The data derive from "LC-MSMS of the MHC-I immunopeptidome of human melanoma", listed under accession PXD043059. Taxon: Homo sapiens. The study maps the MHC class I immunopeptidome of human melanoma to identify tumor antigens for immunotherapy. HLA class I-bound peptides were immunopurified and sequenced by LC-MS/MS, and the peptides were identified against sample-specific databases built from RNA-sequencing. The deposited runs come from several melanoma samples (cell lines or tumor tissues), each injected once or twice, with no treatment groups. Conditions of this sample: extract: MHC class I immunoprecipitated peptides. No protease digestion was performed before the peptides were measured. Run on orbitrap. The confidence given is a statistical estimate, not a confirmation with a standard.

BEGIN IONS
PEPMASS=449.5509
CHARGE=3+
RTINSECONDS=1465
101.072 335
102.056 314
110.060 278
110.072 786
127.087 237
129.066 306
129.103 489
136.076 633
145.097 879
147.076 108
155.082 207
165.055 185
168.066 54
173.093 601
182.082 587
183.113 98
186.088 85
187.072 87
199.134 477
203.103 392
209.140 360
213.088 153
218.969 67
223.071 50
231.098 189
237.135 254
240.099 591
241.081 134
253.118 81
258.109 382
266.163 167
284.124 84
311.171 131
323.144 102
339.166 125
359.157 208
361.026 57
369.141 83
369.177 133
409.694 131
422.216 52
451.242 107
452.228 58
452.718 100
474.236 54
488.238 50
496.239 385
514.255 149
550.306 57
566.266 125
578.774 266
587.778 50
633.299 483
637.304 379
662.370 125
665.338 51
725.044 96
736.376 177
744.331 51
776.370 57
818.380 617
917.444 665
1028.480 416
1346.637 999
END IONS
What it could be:
  ATEQVGQHKDAY 99%
PTMs: none
Elemental formula: C57H87N17O21
Share of listed intensity explained: 70%
Backbone bonds with an ion: 7 of 11
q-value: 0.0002
Protein: Apoptosis inhibitor 5 (API5, Q9BZZ5)
Residues the ladder does not order: A1-T2, E3-Q4, G6-Q7, K9-D10
Fragment matches: {"101.072": "immonium Q", "102.056": "immonium E", "110.072": "immonium H", "136.076": "immonium Y", "145.097": "a2", "155.082": "b2-18", "173.093": "b2", "182.082": "y1", "186.088": "GQ internal", "187.072": "DA internal", "203.103": "TE-28 internal", "213.088": "TE-18 internal", "231.098": "TE internal", "240.099": "EQ-18 internal", "253.118": "y2", "258.109": "EQ internal", "266.163": "HK internal", "284.124": "b3-18", "323.144": "GQH internal", "359.157": "TEQ internal", "409.694": "y7^2", "422.216": "VGQH internal", "451.242": "GQHK internal", "452.228": "HKDA internal", "496.239": "y4", "514.255": "y9-18^2", "578.774": "y10-18^2", "587.778": "y10^2", "633.299": "y5", "744.331": "y6-17", "818.380": "y7", "917.444": "y8", "1028.480": "y9-17", "1346.637": "precursor"}